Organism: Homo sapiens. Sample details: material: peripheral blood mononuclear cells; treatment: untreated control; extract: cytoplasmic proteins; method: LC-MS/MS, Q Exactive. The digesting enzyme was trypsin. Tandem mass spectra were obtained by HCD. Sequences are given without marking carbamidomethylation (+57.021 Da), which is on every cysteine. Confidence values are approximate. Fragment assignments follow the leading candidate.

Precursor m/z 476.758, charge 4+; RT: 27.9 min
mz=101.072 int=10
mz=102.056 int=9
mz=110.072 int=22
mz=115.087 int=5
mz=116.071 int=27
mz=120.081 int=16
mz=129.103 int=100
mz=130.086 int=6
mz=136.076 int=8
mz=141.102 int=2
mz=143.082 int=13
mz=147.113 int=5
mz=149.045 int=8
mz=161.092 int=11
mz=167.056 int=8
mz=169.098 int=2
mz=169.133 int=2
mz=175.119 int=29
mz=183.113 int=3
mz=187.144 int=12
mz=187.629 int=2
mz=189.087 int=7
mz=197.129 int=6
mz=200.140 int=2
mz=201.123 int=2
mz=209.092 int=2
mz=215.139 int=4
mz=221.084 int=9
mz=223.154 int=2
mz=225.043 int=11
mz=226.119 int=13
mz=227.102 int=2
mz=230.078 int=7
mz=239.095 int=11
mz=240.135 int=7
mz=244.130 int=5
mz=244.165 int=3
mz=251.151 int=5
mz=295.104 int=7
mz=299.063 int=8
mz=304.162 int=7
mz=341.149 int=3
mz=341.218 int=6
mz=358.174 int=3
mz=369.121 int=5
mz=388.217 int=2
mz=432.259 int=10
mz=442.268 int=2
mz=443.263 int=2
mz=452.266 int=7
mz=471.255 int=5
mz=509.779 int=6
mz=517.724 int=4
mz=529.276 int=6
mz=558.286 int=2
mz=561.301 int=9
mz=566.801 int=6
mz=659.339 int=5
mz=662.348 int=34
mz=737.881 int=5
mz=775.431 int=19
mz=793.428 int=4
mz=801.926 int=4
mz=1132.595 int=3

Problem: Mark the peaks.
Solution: y1 +R at 175.119 | y2 +E at 304.162 | y3 +K at 432.259 | y4 +E at 561.301 | y5 +T at 662.348 | y6 +L at 775.431 | y6++ at 388.217 | y7++ +K at 452.266 | y8++ +D at 509.779 | y9 +N at 1132.595 | y9++ at 566.801 | y12++ +DNI at 737.881 | y13++ +K at 801.926 | b2 +ST at 189.087 | b6 at 659.339 | y7-H2O++ at 443.263 | y9-NH3++ at 558.286 | a2 at 161.092 | int(KDN) at 358.174 | int(IKDN) at 471.255 | imm E at 102.056

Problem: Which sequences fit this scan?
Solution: STIKDNINDKLTEKER
P(correct): 0.99

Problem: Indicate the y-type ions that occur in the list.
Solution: y1, y2, y3, y4, y5, y6, y7, y8, y9, y12 and y13.

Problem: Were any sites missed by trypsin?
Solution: 3, located after K4, K10 and K14.

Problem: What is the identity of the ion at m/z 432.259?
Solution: Assignment for m/z 432.259: y3, i.e. the last 3 residues (KER), charge 1+.

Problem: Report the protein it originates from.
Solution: UV radiation resistance-associated gene protein (UVRAG, Q9P2Y5), residues 393 to 408.